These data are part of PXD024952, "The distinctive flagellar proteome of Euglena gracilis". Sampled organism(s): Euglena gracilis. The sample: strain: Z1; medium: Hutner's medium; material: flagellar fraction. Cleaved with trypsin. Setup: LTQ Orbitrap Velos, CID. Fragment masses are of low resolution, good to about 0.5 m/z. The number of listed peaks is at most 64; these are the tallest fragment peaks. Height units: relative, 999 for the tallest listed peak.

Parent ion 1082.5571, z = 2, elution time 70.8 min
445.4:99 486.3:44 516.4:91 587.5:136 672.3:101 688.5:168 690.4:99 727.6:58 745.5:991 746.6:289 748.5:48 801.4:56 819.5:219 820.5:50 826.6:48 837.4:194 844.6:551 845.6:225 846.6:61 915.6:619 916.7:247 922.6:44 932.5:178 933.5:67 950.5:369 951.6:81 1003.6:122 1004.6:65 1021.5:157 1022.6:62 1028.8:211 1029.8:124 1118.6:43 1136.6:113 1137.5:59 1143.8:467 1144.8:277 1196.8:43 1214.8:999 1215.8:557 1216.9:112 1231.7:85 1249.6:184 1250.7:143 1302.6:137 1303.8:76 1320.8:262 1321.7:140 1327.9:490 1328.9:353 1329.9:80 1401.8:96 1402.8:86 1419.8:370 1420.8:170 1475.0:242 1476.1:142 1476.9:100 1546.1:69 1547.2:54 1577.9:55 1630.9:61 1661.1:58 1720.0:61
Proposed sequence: SGETEDAFIADLAVGTAAGQIK 90%
Monoisotopic mass: 2163.0695 Da
Share of listed intensity explained: 96%
Bonds covered: 14 of 21
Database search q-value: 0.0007
Source protein: phosphopyruvate hydratase (eno02, Q9LEK7)
Location: 374-395
Annotated peaks: 445.4 y4; 486.3 b5-H2O; 516.4 y5; 587.5 y6; 672.3 b7-H2O; 688.5 y7; 690.4 b7; 727.6 y8-H2O; 745.5 y8; 746.6 y8 isotope; 819.5 b8-H2O; 820.5 b8-H2O isotope; 826.6 y9-H2O; 837.4 b8; 844.6 y9; 845.6 y9 isotope; 915.6 y10; 916.7 y10 isotope; 922.6 a9; 932.5 b9-H2O; 950.5 b9; 951.6 b9 isotope; 1003.6 b10-H2O; 1004.6 b10-H2O isotope; 1021.5 b10; 1022.6 b10 isotope; 1028.8 y11; 1029.8 y11 isotope; 1118.6 b11-H2O; 1136.6 b11; 1137.5 b11 isotope; 1143.8 y12; 1144.8 y12 isotope; 1196.8 y13-H2O; 1214.8 y13; 1215.8 y13 isotope; 1231.7 b12-H2O; 1249.6 b12; 1250.7 b12 isotope; 1302.6 b13-H2O; 1303.8 b13-H2O isotope; 1320.8 b13; 1321.7 b13 isotope; 1327.9 y14; 1328.9 y14 isotope; 1401.8 b14-H2O; 1402.8 b14-H2O isotope; 1419.8 b14; 1420.8 b14 isotope; 1475.0 y15; 1476.1 y15 isotope; 1546.1 y16; 1547.2 y16 isotope; 1577.9 b16; 1630.9 b17-H2O; 1661.1 y17; 1720.0 b18